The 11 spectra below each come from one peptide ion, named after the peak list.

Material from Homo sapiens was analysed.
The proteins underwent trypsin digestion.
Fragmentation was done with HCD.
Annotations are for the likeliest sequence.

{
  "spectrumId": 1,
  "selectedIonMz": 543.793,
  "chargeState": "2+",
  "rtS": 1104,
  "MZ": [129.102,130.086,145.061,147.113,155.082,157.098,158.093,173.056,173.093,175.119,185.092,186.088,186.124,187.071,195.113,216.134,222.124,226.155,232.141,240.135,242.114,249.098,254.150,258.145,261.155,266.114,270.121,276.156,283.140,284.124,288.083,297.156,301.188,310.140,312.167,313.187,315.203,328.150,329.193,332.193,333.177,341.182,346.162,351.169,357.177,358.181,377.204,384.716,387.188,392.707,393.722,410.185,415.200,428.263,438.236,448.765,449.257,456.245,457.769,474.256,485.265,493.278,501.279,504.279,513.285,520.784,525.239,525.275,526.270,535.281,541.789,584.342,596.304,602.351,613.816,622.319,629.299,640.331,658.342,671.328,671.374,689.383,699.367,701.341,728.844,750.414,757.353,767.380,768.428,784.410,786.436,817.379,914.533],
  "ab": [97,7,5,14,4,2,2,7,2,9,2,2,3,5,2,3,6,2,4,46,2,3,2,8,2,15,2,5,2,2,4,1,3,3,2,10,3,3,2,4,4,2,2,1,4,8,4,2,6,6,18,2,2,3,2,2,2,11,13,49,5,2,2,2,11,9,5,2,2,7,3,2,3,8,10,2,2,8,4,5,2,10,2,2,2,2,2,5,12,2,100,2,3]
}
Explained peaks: 147.113 y1 +K | 276.156 y2 +E | 377.204 y3 +T | 474.256 y4 +P | 602.351 y5 +K | 689.383 y6 +S | 786.436 y7 +P | 393.722 y7++ | 914.533 y8 +K | 457.769 y8++ | 173.056 b1 +(+43.01)-E | 129.102 y1-H2O | 130.086 y1-NH3 | 258.145 y2-H2O | 456.245 y4-H2O | 584.342 y5-H2O | 671.374 y6-H2O | 768.428 y7-H2O | 384.716 y7-H2O++ | 448.765 y8-H2O++ | 449.257 y8-NH3++ | 283.140 b2-H2O | 284.124 b2-NH3 | 596.304 b5-NH3 | 145.061 a1 | 535.281 parent-NH3++ | 157.098 int. PS-CO | 185.092 int. PS | 216.134 int. SK | 226.155 int. KP | 310.140 int. PTE-H2O | 313.187 int. KPS | 328.150 int. PTE | 640.331 int. PSKPTE
Sequences that fit:
* (+43.01)-EKPSKPTEK [99%]
Bond coverage: 8 of 8

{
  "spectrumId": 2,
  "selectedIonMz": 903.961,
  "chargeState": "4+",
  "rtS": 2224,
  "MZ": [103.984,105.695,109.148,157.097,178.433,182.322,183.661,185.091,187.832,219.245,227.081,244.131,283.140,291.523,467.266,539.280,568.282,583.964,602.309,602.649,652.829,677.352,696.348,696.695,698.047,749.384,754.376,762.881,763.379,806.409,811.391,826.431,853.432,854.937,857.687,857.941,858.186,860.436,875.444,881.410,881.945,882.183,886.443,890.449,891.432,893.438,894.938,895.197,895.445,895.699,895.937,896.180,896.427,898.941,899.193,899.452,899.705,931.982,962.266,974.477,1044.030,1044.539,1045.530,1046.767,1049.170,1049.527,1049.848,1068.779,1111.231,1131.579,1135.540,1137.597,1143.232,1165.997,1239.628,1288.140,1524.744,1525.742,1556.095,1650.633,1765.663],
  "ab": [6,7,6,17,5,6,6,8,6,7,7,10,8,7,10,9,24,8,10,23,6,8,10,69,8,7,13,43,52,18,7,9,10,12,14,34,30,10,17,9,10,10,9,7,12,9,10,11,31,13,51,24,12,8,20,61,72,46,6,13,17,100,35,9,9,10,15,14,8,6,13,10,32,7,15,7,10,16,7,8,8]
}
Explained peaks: 853.432 y8 | 1135.540 y11 +PQG | 568.282 y11++ | 806.409 y16++ | 854.937 y17++ +P | 602.649 y18+++ +P | 931.982 y19++ +G | 1044.539 y21++ +PQ | 696.695 y21+++ | 890.449 y27+++ | 1143.232 y35+++ | 857.687 y35++++ | 881.945 y36++++ +P | 185.091 b2 +SP | 467.266 b5 +PGK | 749.384 b8 +PQG | 1524.744 b16 | 762.881 b16++ | 875.444 b18++ +PQ | 1049.527 b22++ | 826.431 b26+++ | 893.438 y9-NH3 | 754.376 b16-NH3++ | 894.938 b19-H2O++ | 895.445 b19-NH3++ | 157.097 a2 | 899.193 parent-H2O++++ | 899.452 parent-NH3++++ | 283.140 int. PQG | 763.379 b16++ 13C | 857.941 y35++++ 13C | 858.186 y35++++ 13C2 | 899.705 parent-NH3++++ 13C | 1525.742 b16 13C
Sequences that fit:
* SPPGKPQGPPPQGGNQPQGPPPPPGKPQGPPQQGGNR picked at isotope +1 [90%]
Bond coverage: 13 of 36

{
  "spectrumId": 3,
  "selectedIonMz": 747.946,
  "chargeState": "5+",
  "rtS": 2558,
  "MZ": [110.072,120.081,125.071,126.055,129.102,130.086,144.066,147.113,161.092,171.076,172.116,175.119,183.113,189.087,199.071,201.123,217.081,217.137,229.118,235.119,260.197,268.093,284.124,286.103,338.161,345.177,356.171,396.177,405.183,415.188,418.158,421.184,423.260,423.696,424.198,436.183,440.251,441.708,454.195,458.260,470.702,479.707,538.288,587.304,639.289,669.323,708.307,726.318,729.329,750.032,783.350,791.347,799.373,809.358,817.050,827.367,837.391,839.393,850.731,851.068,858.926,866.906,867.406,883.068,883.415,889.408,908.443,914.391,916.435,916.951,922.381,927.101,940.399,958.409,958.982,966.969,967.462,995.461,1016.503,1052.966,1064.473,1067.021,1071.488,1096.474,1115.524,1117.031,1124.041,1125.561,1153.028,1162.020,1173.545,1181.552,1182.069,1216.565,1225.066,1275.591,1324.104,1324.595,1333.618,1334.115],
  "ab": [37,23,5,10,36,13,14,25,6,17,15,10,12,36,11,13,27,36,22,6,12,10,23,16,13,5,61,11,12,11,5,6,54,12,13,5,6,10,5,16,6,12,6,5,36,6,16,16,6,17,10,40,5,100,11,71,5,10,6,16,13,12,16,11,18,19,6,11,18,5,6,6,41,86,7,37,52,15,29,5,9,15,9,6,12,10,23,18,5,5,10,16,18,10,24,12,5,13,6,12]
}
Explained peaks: 147.113 y1 +K | 916.435 y14++ | 966.969 y15++ +T | 1016.503 y16++ +V | 1067.021 y17++ +T | 1124.041 y18++ +N | 1181.552 y19++ +D | 1225.066 y20++ +S | 817.050 y20+++ | 129.102 y1-H2O | 130.086 y1-NH3 | 1115.524 y18-NH3++ | 1216.565 y20-NH3++ | 110.072 Imm-H | 967.462 y15++ 13C
Sequences that fit:
* YAHPTDASMIEASDNTVTIC(+57.02)M(+15.99)DYIKGRC(+57.02)SREK [90%]
Bond coverage: 8 of 31

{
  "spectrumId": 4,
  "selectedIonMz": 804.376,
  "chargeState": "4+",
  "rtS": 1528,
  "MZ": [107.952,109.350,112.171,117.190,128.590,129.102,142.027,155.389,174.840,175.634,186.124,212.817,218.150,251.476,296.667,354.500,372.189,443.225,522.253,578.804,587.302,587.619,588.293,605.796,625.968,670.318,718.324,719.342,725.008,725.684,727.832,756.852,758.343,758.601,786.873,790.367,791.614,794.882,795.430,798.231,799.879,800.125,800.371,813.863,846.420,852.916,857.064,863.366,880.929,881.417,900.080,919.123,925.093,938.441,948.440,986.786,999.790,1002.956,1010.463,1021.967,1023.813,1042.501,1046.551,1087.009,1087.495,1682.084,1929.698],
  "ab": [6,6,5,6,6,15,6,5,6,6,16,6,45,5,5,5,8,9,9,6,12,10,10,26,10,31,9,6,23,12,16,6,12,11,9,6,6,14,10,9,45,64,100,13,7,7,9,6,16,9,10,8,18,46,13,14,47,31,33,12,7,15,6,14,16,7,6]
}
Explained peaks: 218.150 y2 +AK | 587.302 y12++ | 880.929 y18++ | 587.619 y18+++ | 938.441 y19++ +N(+0.98) | 625.968 y19+++ | 1002.956 y20++ +E | 1087.009 y22++ +PA | 725.008 y22+++ | 948.440 y29+++ | 986.786 y30+++ +D | 1010.463 y31+++ +A | 186.124 b2 +GK | 372.189 b4 +AD | 443.225 b5 +A | 1042.501 b11 | 605.796 b13++ +PA | 670.318 b14++ +E | 727.832 b15++ +N(+0.98) | 813.863 b17++ +GD | 790.367 b24+++ | 999.790 b31+++ | 129.102 y1-H2O | 799.879 parent-H2O++++ | 800.125 parent-NH3++++ | 800.371 parent-NH3++++ 13C
Sequences that fit:
* GKADAGKEGNNPAEN(+0.98)GDAKTDQAQKAEGAGDAK [90%]
Bond coverage: 12 of 32

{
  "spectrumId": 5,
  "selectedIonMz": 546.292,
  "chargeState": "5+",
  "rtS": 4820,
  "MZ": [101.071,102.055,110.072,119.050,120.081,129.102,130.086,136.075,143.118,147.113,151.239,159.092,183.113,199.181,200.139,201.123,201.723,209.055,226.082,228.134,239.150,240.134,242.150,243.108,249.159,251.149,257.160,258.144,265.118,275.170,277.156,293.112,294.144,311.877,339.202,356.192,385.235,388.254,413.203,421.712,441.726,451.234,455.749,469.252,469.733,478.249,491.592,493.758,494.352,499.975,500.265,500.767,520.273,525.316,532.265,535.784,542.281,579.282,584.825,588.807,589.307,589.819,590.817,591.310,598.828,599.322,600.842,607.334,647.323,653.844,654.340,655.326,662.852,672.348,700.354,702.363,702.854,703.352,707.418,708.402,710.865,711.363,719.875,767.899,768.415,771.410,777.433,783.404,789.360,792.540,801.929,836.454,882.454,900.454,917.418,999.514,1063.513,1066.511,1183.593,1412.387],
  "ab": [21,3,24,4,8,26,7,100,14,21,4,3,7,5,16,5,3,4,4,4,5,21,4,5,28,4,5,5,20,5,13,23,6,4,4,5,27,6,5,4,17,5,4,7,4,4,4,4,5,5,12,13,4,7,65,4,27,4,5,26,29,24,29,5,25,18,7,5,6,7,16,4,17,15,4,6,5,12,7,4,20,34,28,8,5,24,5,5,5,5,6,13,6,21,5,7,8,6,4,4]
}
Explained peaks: 147.113 y1 +K | 275.170 y2 +Q | 388.254 y3 +L | 525.316 y4 +H | 672.348 y5 +M(+15.99) | 771.410 y6 +V | 900.454 y7 +E | 1063.513 y8 +Y | 532.265 y8++ | 588.807 y9++ +L | 702.363 y11++ +NL | 257.160 b2 +QK | 421.712 b7++ | 478.249 b8++ +L | 542.281 b9++ +Q | 598.828 b10++ +L | 662.852 b11++ +Q | 719.875 b12++ +N | 129.102 y1-H2O | 130.086 y1-NH3 | 258.144 y2-NH3 | 655.326 y5-NH3 | 707.418 y6-CH4SO | 882.454 y7-H2O | 441.726 y7-H2O++ | 500.265 y8-CH4SO++ | 239.150 b2-H2O | 240.134 b2-NH3 | 120.081 b2-H2O++ | 339.202 b3-NH3 | 413.203 b7-NH3++ | 469.252 b8-H2O++ | 469.733 b8-NH3++ | 589.819 b10-H2O++ | 653.844 b11-H2O++ | 654.340 b11-NH3++ | 710.865 b12-H2O++ | 711.363 b12-NH3++ | 767.899 b13-NH3++ | 101.071 a1 | 200.139 int. NL-CO | 228.134 int. NL | 242.150 int. LQ | 243.108 int. QN | 249.159 int. LY-CO | 251.149 int. HL | 265.118 int. YE-CO | 277.156 int. LY | 293.112 int. YE | 356.192 int. LQN | 102.055 Imm-E | 110.072 Imm-H | 136.075 Imm-Y | 500.767 y8-CH4SO++ 13C | 589.307 y9++ 13C
Sequences that fit:
* QKVDAYHLQLQNLLYEVM(+15.99)HLQK [99%]
Bond coverage: 16 of 21

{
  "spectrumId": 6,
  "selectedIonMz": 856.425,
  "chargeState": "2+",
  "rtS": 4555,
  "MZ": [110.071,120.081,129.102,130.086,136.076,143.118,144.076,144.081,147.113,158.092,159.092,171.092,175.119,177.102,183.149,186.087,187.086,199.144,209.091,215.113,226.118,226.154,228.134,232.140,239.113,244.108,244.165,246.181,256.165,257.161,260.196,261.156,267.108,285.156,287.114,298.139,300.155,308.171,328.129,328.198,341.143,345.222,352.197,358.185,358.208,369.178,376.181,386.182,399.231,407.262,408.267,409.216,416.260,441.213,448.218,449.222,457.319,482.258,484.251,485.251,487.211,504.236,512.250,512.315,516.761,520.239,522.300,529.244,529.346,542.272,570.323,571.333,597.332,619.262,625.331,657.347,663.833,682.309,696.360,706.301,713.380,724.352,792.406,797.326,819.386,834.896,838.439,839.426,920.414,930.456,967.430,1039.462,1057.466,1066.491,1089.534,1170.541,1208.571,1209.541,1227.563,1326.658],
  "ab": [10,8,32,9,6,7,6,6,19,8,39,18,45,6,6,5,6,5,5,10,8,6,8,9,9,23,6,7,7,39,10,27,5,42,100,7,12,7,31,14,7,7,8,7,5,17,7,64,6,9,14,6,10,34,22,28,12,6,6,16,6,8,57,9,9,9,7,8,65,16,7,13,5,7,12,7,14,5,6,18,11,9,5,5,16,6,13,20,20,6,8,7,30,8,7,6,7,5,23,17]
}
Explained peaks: 147.113 y1 +K | 261.156 y2 +N | 376.181 y3 +D | 504.236 y4 +Q | 619.262 y5 +D | 706.301 y6 +S | 819.386 y7 +I | 920.414 y8 +T | 529.244 y9++ +H | 1326.658 y12 +VGI | 663.833 y12++ | 713.380 y13++ +V | 287.114 b2 +(+43.01)-GW | 386.182 b3 +V | 485.251 b4 +V | 542.272 b5 +G | 792.406 b7 +IH | 129.102 y1-H2O | 130.086 y1-NH3 | 487.211 y4-NH3 | 1039.462 y9-H2O | 520.239 y9-H2O++ | 358.185 a3 | 256.165 int. VVG | 308.171 int. GIH | 352.197 int. IHT | 409.216 int. GIHT | 110.071 Imm-H | 159.092 Imm-W
Sequences that fit:
* (+43.01)-GWVVGIHTISDQDNK [99%]
Bond coverage: 13 of 14

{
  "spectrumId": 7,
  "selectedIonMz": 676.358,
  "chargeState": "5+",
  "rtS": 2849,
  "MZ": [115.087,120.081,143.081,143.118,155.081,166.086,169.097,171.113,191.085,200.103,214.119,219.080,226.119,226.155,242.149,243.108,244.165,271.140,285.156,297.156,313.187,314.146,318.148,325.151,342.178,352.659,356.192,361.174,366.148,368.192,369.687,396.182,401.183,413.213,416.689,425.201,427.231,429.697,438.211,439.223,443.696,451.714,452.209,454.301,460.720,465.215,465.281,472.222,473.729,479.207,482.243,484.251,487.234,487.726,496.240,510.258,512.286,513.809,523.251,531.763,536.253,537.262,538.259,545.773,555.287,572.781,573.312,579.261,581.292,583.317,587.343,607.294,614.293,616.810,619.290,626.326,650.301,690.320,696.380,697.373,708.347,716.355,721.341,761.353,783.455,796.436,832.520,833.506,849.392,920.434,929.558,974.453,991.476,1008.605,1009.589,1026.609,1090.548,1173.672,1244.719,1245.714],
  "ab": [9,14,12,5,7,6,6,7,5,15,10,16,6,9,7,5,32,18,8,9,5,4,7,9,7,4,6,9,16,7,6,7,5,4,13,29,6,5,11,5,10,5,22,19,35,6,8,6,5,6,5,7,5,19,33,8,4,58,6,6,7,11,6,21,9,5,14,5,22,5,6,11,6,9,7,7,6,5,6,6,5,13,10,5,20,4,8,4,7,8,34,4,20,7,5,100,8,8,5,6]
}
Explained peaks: 244.165 y2 +PK | 454.301 y4 +PL | 929.558 y9 | 465.281 y9++ | 1026.609 y10 +P | 513.809 y10++ | 1173.672 y11 +F | 587.343 y11++ | 1244.719 y12 +A | 696.380 y13++ +M(+15.99) | 796.436 y15++ +TV | 143.081 b2 +AA | 271.140 b3 +Q | 536.253 b5 +HQ | 607.294 b6 +A | 721.341 b7 +N | 361.174 b7++ | 849.392 b8 +Q | 425.201 b8++ | 920.434 b9 +A | 460.720 b9++ | 991.476 b10 +A | 496.240 b10++ | 1090.548 b11 +V | 545.773 b11++ | 581.292 b12++ +A | 616.810 b13++ +A | 716.355 b15++ +QA | 226.155 y2-H2O | 1009.589 y10-NH3 | 352.659 b7-NH3++ | 416.689 b8-NH3++ | 451.714 b9-H2O++ | 452.209 b9-NH3++ | 974.453 b10-NH3 | 487.234 b10-H2O++ | 487.726 b10-NH3++ | 537.262 b11-NH3++ | 572.781 b12-NH3++ | 115.087 a2 | 143.118 int. AV-CO | 155.081 int. PG | 171.113 int. AV | 191.085 int. M(+15.99)A-CO | 200.103 int. AQ | 214.119 int. AAA | 219.080 int. M(+15.99)A | 226.119 int. PGA | 242.149 int. AAV | 243.108 int. NQ | 285.156 int. AAAA | 313.187 int. AAVA | 314.146 int. QAN | 318.148 int. VM(+15.99)A | 342.178 int. FPP | 366.148 int. M(+15.99)AF | 465.215 int. VM(+15.99)AF | 573.312 int. PPGALH | 120.081 Imm-F | 1245.714 y12 13C
Sequences that fit:
* AAQHQANQAAVAAQAAAAAATVM(+15.99)AFPPGALHPLPK [99%]
Bond coverage: 20 of 34

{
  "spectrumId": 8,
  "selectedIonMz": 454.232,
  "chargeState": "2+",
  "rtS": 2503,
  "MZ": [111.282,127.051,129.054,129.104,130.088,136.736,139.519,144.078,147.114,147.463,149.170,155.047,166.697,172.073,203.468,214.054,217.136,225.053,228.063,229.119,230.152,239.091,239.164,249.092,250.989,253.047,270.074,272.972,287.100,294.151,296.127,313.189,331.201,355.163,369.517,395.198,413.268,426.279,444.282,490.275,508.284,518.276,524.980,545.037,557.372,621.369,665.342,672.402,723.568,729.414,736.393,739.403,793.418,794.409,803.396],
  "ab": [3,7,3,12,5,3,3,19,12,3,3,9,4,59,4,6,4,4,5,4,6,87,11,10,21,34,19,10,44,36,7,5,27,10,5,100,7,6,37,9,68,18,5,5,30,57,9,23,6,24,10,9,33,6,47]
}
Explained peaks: 147.114 y1 +K | 294.151 y2 +M(+15.99) | 395.198 y3 +T | 508.284 y4 +L | 621.369 y5 +L | 736.393 y6 +D | 793.418 y7 +G | 172.073 b2 +NG | 287.100 b3 +D | 129.104 y1-H2O | 130.088 y1-NH3 | 230.152 y2-CH4SO | 331.201 y3-CH4SO | 444.282 y4-CH4SO | 490.275 y4-H2O | 557.372 y5-CH4SO | 672.402 y6-CH4SO | 155.047 b2-NH3 | 270.074 b3-NH3 | 144.078 a2 | 229.119 int. DL | 249.092 int. TM(+15.99)
Sequences that fit:
* NGDLLTM(+15.99)K [99%]
Bond coverage: 7 of 7

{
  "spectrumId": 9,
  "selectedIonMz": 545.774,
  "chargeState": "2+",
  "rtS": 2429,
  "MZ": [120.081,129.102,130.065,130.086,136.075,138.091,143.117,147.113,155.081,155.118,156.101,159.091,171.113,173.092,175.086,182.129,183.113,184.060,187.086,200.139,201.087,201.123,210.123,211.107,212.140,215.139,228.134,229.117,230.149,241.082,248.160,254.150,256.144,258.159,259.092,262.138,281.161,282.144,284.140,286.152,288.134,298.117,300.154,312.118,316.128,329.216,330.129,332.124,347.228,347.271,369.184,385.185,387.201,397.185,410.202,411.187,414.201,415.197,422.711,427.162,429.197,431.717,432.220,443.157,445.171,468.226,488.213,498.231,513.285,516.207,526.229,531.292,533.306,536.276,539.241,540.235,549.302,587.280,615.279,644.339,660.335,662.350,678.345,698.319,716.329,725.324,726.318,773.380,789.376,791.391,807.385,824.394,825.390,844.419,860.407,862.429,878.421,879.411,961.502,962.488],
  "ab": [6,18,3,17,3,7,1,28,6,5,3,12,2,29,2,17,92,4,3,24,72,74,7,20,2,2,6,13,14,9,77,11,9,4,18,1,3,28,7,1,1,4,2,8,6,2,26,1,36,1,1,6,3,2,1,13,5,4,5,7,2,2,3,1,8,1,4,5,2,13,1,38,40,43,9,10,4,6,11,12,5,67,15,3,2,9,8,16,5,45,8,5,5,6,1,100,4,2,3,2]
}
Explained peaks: 147.113 y1 +K | 248.160 y2 +T | 347.228 y3 +V | 533.306 y4 +W | 662.350 y5 +E | 791.391 y6 +E | 862.429 y7 +A | 431.717 y7++ | 961.502 y8 +V | 229.117 b2 +Q(+0.98)V | 300.154 b3 +A | 429.197 b4 +E | 129.102 y1-H2O | 130.086 y1-NH3 | 230.149 y2-H2O | 329.216 y3-H2O | 644.339 y5-H2O | 773.380 y6-H2O | 844.419 y7-H2O | 422.711 y7-H2O++ | 211.107 b2-H2O | 282.144 b3-H2O | 411.187 b4-H2O | 201.123 a2 | 143.117 int. VA-CO | 171.113 int. VA | 173.092 int. AE-CO | 201.087 int. AE | 241.082 int. EE-H2O | 258.159 int. WV-CO | 259.092 int. EE | 286.152 int. WV | 288.134 int. EW-CO | 298.117 int. EW-H2O | 312.118 int. AEE-H2O | 316.128 int. EW | 330.129 int. AEE | 387.201 int. WVT | 397.185 int. EWV-H2O | 415.197 int. EWV | 427.162 int. EEW-H2O | 445.171 int. EEW | 516.207 int. AEEW | 159.091 Imm-W
Sequences that fit:
* Q(+0.98)VAEEWVTK [90%]
* QVAEEWVTK picked at isotope +1 [5%]
Bond coverage: 8 of 8

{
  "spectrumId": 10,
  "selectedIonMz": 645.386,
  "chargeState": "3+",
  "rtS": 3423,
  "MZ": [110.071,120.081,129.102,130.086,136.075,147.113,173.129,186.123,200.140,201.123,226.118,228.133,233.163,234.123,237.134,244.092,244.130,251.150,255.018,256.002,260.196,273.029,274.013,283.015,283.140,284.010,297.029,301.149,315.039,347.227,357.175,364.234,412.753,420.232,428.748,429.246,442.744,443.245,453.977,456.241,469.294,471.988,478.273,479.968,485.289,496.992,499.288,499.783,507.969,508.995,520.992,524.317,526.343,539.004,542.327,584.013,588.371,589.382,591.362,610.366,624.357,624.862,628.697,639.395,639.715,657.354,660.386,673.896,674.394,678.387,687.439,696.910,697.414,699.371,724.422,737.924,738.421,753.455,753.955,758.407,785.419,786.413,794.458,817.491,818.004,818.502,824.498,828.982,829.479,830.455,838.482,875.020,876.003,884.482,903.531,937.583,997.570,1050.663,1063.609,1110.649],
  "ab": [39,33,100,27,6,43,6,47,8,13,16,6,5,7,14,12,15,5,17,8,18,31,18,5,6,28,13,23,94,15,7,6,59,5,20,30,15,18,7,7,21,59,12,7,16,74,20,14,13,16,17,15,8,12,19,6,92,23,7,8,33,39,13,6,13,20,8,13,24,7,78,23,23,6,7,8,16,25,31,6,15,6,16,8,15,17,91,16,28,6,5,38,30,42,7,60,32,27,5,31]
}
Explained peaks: 147.113 y1 +K | 260.196 y2 +L | 347.227 y3 +S | 588.371 y6 +GAL | 687.439 y7 +V | 824.498 y8 +H | 412.753 y8++ | 937.583 y9 +I | 469.294 y9++ | 1050.663 y10 +I | 639.395 y12++ +QV | 696.910 y13++ +D | 753.455 y14++ +L | 875.020 y16++ +DK | 186.123 b2 +GK | 301.149 b3 +D | 429.246 b4 +K | 542.327 b5 +L | 657.354 b6 +D | 785.419 b7 +Q | 884.482 b8 +V | 442.744 b8++ | 997.570 b9 +I | 499.288 b9++ | 1110.649 b10 +I | 624.357 b11++ +H | 673.896 b12++ +V | 737.924 b14++ +GA | 794.458 b15++ +L | 129.102 y1-H2O | 130.086 y1-NH3 | 283.140 b3-H2O | 524.317 b5-H2O | 828.982 b16-H2O++ | 639.715 parent-NH3+++ | 173.129 int. LS-CO | 200.140 int. QV-CO | 201.123 int. LS | 228.133 int. QV | 237.134 int. HV | 244.092 int. DQ | 244.130 int. KD | 251.150 int. IH | 357.175 int. LDQ | 364.234 int. IIH | 110.071 Imm-H | 624.862 b11++ 13C | 697.414 y13++ 13C | 753.955 y14++ 13C | 829.479 b16-H2O++ 13C
Sequences that fit:
* GKDKLDQVIIHVGALSLK [99%]
Bond coverage: 15 of 17

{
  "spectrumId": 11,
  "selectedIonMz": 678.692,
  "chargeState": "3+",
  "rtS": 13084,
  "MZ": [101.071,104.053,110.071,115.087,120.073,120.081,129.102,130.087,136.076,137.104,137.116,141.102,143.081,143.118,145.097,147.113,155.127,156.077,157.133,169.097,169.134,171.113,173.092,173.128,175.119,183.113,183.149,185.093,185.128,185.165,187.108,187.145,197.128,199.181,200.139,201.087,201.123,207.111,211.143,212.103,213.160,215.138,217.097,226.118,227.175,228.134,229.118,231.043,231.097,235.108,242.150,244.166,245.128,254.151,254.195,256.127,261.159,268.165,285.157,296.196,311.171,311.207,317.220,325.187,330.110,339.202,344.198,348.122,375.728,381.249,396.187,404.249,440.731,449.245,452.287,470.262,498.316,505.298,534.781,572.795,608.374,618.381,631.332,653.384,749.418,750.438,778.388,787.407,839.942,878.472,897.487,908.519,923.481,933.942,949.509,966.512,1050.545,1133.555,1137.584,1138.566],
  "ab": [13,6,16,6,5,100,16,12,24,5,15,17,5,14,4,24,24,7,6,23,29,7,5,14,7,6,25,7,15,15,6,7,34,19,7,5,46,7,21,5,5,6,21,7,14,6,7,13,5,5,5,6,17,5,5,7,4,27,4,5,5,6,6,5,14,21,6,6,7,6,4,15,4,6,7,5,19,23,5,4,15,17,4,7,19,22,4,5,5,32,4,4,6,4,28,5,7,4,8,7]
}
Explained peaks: 147.113 y1 +K | 317.220 y3 +GL | 404.249 y4 +S | 505.298 y5 +T | 618.381 y6 +L | 749.418 y7 +M | 878.472 y8 +E | 949.509 y9 +A | 1050.545 y10 +T | 1137.584 y11 +S | 169.097 b2 +AP | 268.165 b3 +V | 339.202 b4 +A | 452.287 b5 +I | 608.374 b7 +GV | 750.438 b9 +AA | 897.487 b10 +M(+15.99) | 129.102 y1-H2O | 130.087 y1-NH3 | 966.512 b11-H2O | 141.102 a2 | 311.207 a4 | 228.134 int. GVA | 242.150 int. AIG | 381.249 int. PVAI | 104.053 Imm-M
Sequences that fit:
* APVAIGVAAM(+15.99)STAEMLTSGLK [99%]
Bond coverage: 16 of 20